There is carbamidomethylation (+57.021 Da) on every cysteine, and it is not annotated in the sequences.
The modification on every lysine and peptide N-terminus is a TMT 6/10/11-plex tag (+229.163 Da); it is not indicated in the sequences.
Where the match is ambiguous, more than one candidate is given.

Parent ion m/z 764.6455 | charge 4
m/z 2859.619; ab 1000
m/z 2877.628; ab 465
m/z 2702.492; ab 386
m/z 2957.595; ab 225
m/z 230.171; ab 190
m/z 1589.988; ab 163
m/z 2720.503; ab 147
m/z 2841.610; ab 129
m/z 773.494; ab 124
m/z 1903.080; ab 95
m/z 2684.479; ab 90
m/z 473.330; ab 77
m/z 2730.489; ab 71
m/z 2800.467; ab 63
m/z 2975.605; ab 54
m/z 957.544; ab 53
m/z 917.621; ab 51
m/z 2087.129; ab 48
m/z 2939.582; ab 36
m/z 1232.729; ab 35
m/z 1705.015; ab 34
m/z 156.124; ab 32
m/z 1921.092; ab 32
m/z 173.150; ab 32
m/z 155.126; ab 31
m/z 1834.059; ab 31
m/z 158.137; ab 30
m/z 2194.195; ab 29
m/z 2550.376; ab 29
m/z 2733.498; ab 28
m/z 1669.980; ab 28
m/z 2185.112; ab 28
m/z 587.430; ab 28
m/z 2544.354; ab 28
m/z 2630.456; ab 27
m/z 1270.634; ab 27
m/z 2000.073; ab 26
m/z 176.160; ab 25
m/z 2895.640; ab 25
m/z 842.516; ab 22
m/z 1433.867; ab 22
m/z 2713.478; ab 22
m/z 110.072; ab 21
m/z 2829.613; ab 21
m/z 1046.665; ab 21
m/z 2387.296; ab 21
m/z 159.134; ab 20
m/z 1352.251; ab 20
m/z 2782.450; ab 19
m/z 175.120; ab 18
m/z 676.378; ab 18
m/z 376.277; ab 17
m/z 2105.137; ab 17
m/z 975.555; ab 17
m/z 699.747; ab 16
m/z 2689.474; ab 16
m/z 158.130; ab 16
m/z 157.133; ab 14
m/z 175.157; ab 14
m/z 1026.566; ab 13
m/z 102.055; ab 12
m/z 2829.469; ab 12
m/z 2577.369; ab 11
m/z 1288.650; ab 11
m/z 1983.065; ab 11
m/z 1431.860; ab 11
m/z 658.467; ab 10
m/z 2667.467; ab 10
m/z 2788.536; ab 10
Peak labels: y1 +K = 376.277 | y2 +P = 473.330 | y4 +SK = 917.621 | y5 +E = 1046.665 | y7 +GE = 1232.729 | y8 +K = 1589.988 | y9 +D = 1705.015 | y10 +E = 1834.059 | b1 +K = 587.430 | b2 +A = 658.467 | b3 +D = 773.494 | y11-H3PO4 = 1903.080 | y13-H3PO4 = 2185.112 | b4-H3PO4 = 842.516 | b5-H3PO4 = 957.544 | imm(E) = 102.055 | intact tag = 230.171
Possible peptides:
  KADS(+79.97)DS(+79.97)EDKGEESKPK (99%)
Modified residues: phosphorylation on S4 and phosphorylation on S6
Molecular formula: C110[13C]20H218N25[15N]5O48P2
Precursor error: -0.3 ppm
Bond coverage: 11 of 15
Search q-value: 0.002
Protein's organism: Homo sapiens
Observed mass: 3054.553 Da

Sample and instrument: Organism: Homo sapiens. Experimental condition: strain: iPSC line with NKX2-1 GFP and SFTPC tdTomato reporters; material: iPSC-derived alveolar epithelial type 2 cells; genotype: doxycycline-inducible KRAS G12D in AAVS1; extract: phosphopeptide enrichment; tmt mix: doxycycline vs vehicle. The sample was digested using trypsin. Run on Q Exactive HF-X. Peaks come from MaxQuant's processed lists, in which most multiply charged fragments are given as 1+.